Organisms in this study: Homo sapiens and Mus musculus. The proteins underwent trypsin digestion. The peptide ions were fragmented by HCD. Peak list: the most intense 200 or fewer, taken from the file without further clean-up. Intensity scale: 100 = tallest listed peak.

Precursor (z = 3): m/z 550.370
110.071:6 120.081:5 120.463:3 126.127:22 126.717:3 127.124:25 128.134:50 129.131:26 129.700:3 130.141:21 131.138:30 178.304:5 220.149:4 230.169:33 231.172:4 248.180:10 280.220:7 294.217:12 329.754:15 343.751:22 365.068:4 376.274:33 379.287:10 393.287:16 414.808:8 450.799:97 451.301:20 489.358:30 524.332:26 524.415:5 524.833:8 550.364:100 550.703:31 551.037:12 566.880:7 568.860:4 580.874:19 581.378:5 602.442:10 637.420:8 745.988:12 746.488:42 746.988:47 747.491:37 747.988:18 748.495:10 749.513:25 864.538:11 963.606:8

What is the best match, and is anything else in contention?
1) (tmt)-K(tmt)VVDFLLK(tmt) - 0.99

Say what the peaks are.
376.274 y(1)+; 489.358 y(2)+; 602.442 y(3)+; 749.513 y(4)+; 864.538 y(5)+; 963.606 y(6)+; 294.217 b(1)++; 343.751 b(2)++; 393.287 b(3)++; 450.799 b(4)++; 524.332 b(5)++; 580.874 b(6)++; 637.420 b(7)++; 120.081 immonium F; 230.169 whole tag; 126.127 tag reporter; 127.124 tag reporter; 128.134 tag reporter; 129.131 tag reporter; 130.141 tag reporter; 131.138 tag reporter; 231.172 whole tag isotope; 451.301 b(4)++ isotope; 524.833 b(5)++ isotope; 581.378 b(6)++ isotope

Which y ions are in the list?
y1, y2, y3, y4, y5 and y6.

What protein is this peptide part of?
Lysophosphatidylcholine acyltransferase 1 (LPCAT1, Q8NF37, Homo sapiens), residues 93 to 100 (shared; other genes: 1).

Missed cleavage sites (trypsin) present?
Missed cleavages: 1; C-terminal to K1.

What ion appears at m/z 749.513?
Peak at m/z 749.513, assigned y(4)+: the last 4 residues (FLLK), charge 1+.